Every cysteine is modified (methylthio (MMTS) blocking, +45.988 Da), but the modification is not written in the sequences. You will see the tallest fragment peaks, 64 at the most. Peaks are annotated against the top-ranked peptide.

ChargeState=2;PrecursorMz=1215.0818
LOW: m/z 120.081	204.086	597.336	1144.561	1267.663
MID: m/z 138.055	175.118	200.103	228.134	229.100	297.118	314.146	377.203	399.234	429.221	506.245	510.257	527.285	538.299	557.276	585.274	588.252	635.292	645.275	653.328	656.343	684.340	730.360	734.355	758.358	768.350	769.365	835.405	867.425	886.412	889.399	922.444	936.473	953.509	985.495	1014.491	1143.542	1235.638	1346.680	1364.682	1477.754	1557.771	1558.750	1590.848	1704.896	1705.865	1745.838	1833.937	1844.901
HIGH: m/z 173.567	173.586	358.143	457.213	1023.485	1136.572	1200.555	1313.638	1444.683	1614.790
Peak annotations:
- y1 +R, 175.118
- y4 +YTV, 538.299
- y5 +D, 653.328
- y6 +D, 768.350
- y7 +V, 867.425
- y8 +F, 1014.491
- y9 +E, 1143.542
- y10 +G, 1200.555
- y11 +L, 1313.638
- y12 +M, 1444.683
- y13 +L, 1557.771
- y14 +G, 1614.790
- y15 +M, 1745.838
- y16 +V, 1844.901
- b3 +AGV, 228.134
- b6 +PME, 585.274
- b7 +V, 684.340
- b10 +MGL, 985.495
- a6, 557.276
- a7, 656.343
- internal PME, 358.143
- internal VPME, 457.213
- internal PMEVM, 588.252
- internal PMEVMG, 645.275
- imm F, 120.081
Match: AGVPMEVMGLMLGEFVDDYTVR
Est. probability: 99%
Alternatives: none in contention
Share of listed intensity explained: 48% | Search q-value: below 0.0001 | Protein's organism: Mus musculus | Observed mass: 2428.149 Da | Residues the ladder does not order: A1-V3, P4-E6, Y19-V21

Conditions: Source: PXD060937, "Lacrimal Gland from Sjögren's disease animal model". Sample organism: Mus musculus. Sample conditions: material: lacrimal gland; strain: BALB/c; health: healthy control; time: 38 weeks of age; extract: urea lysate, S-Trap tryptic digest. Proteins were cut into peptides with trypsin. Instrument: Orbitrap Fusion ETD; fragmentation: HCD.